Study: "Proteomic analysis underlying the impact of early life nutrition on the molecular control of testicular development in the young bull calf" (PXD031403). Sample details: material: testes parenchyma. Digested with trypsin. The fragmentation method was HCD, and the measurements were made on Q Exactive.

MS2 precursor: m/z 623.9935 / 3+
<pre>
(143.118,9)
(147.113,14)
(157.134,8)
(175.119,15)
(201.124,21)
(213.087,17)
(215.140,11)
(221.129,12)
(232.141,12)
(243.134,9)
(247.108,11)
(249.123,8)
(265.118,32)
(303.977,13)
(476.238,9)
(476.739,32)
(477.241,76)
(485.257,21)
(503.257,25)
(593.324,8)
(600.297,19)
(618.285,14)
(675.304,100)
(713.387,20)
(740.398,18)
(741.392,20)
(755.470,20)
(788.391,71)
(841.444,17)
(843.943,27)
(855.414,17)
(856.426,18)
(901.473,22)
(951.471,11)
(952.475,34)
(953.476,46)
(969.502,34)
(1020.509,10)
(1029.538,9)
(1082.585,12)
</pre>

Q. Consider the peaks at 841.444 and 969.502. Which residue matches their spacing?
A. The residue matching the gap of 128.058 is glutamine (Q), residue mass 128.059.

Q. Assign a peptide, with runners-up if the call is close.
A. {"KQEVDLQQLIGDAQER": "99%"}

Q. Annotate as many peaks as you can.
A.
175.119,y(1)+
503.257,y(4)+
618.285,y(5)+
675.304,y(6)+
788.391,y(7)+
901.473,y(8)+
1029.538,y(9)+
600.297,b(5)+
713.387,b(6)+
841.444,b(7)+
969.502,b(8)+
485.257,b(8)++
1082.585,b(9)+
952.475,b(8)-NH3+
476.739,b(8)-NH3++

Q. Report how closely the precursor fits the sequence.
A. The expected m/z is 623.9937, making the error -0.3 ppm.

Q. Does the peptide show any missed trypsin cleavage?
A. 1 (after K1).